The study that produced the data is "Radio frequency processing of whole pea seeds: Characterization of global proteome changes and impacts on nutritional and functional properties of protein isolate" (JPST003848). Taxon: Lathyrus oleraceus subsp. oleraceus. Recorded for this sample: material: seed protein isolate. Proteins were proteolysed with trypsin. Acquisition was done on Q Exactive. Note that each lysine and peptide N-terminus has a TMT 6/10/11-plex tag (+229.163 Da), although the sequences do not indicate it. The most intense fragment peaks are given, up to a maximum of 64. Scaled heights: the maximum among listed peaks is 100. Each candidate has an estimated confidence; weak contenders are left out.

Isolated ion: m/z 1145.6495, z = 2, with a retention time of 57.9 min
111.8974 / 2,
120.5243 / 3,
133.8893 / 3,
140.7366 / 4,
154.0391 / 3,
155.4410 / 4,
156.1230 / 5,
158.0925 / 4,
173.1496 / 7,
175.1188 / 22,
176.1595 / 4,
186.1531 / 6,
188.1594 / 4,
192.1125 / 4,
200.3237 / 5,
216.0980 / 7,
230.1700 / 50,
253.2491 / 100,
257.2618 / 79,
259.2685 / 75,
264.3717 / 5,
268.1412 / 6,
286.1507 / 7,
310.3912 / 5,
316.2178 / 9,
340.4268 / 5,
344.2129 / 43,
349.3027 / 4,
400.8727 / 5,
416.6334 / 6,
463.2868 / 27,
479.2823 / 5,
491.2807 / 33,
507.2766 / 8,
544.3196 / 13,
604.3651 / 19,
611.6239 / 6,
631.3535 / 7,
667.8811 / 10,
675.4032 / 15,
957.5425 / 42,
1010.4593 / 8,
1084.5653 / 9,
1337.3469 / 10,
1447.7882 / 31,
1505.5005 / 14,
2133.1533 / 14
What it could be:
1. NFLAGKEDNVISQIQR 0.99
Modified residues: only the fixed ones
Molecular formula: C95[13C]8H170N26[15N]2O30
Precursor error: -0.1 ppm
Explained intensity: 43%
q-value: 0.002
From protein: Cupin type-1 domain-containing protein (KIW84_056028, A0A9D4X1R0)
Residues: 396-411
Organism: Pisum sativum
Peak assignments: 230.1700 [tag ion], 344.2129 [b1], 957.5425 [y8], 491.2807 [b2], 1447.7882 [b9], 463.2868 [a2], 175.1188 [y1], 604.3651 [b3], 675.4032 [b4], 544.3196 [y4], 316.2178 [a1], 286.1507 [y2-NH3], 631.3535 [y5], 479.2823 [y8++], 158.0925 [y1-NH3]